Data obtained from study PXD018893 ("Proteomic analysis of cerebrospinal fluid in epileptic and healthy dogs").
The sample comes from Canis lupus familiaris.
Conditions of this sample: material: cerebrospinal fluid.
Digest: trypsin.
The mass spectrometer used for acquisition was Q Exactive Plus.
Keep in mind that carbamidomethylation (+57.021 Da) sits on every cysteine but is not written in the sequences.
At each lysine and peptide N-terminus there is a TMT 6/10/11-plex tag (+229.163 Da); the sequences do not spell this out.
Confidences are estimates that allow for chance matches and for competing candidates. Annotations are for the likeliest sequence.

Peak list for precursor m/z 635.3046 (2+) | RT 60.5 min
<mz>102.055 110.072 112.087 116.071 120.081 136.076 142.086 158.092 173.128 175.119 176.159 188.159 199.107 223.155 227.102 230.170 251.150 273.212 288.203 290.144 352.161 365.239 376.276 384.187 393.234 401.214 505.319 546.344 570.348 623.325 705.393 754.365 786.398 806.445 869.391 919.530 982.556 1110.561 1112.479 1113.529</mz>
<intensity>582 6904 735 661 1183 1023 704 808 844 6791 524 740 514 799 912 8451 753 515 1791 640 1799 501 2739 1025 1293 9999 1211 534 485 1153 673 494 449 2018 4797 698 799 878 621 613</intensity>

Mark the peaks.
- 102.055: immonium E
- 112.087: immonium R-NH3
- 136.076: immonium Y
- 158.092: y1-NH3
- 175.119: y1
- 199.107: int PE-CO
- 227.102: int PE
- 230.170: cleaved tag
- 365.239: a1
- 384.187: y3-NH3
- 393.234: b1
- 401.214: y3
- 623.325: b3
- 754.365: b4
- 869.391: b5

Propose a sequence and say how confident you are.
YTEMDPER (98%)

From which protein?
Calcyon neuron specific vesicular protein (CALY, A0A8P0PFV7), residues 443 to 450 (shared; other genes: 3).